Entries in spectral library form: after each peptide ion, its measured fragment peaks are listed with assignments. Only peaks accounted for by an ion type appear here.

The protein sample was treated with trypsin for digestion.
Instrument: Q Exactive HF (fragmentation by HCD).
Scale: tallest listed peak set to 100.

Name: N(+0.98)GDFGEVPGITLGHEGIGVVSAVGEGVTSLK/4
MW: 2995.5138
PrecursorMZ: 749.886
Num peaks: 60
102.055 7 E immonium
110.071 3 H immonium
120.081 36 F immonium
129.102 19 y1-H2O
130.086 6 y1-NH3
131.081 6 SA-CO internal
143.118 15 GI-CO internal
145.060 4 a2
147.112 15 y1
155.081 6 PG internal
157.097 9 GV internal
159.076 13 SA internal
169.097 17 VS-H2O internal
171.113 8 GI internal
173.055 8 b2
173.128 4 VT-CO internal
177.102 4 FG-CO internal
187.071 12 GE internal
187.107 6 VS internal
201.123 8 VT internal
205.097 5 FG internal
215.138 4 IT internal
228.134 7 GIG internal
229.117 5 EV internal
235.106 5 DF-CO internal
240.133 12 VSA-H2O internal
244.092 8 GEG internal
258.144 11 VSA internal
260.196 8 y2
263.101 4 DF internal
268.165 8 PGI internal
286.139 7 GEV internal
288.082 33 b3
315.165 7 SAVG internal
334.139 9 FGE internal
343.161 4 VGEG internal
347.228 16 y3
407.155 12 a4
433.207 6 FGEV internal
435.149 12 b4
445.256 4 y9²⁺
448.275 21 y4
449.167 4 DFGE internal
492.167 5 b5
547.346 5 y5
603.203 12 b6-H2O
604.365 25 y6
621.214 21 b6
702.268 9 b7-H2O
715.398 4 y7-H2O
720.281 37 b7
733.407 18 y7
772.419 4 y8-H2O
790.429 100 y8
876.413 18 b18²⁺
889.498 34 y9
925.947 10 b19²⁺
960.539 10 y10
987.433 4 b10
1047.567 19 y11
Conf.: 99%

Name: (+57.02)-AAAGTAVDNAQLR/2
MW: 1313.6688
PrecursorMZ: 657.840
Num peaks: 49
101.071 68 a1
112.087 2 R-NH3 immonium
115.086 3 AA-CO internal
129.066 1 b1
141.065 1 GT-H2O internal
143.081 3 AA internal
143.117 3 AV-CO internal
155.081 5 TA-H2O internal
158.092 5 y1-NH3
159.076 2 GT internal
171.112 1 AV internal
172.107 100 a2
173.093 2 TA internal
175.118 20 y1
186.086 1 NA internal
200.102 75 b2
212.102 6 AGT-H2O internal
230.077 2 DN internal
230.112 4 AGT internal
243.144 1 a3
271.139 12 b3
271.175 2 y2-NH3
288.202 4 y2
301.113 6 DNA internal
301.150 3 AAGT internal
314.144 1 NAQ internal
328.160 4 b4
399.237 1 y3-NH3
411.197 7 b5-H2O
416.260 3 y3
429.207 1 b5
482.233 4 b6-H2O
485.258 1 y9-H2O²⁺
487.296 5 y4
513.767 1 y10-H2O²⁺
584.315 1 y5-NH3
601.339 26 y5
699.336 2 y6-NH3
716.365 21 y6
798.408 1 y7-NH3
815.433 21 y7
886.469 21 y8
987.518 10 y9
1026.524 5 y10-H2O
1044.538 29 y10
1097.564 7 y11-H2O
1115.575 36 y11
1168.601 1 y12-H2O
1186.614 4 y12
Conf.: 85%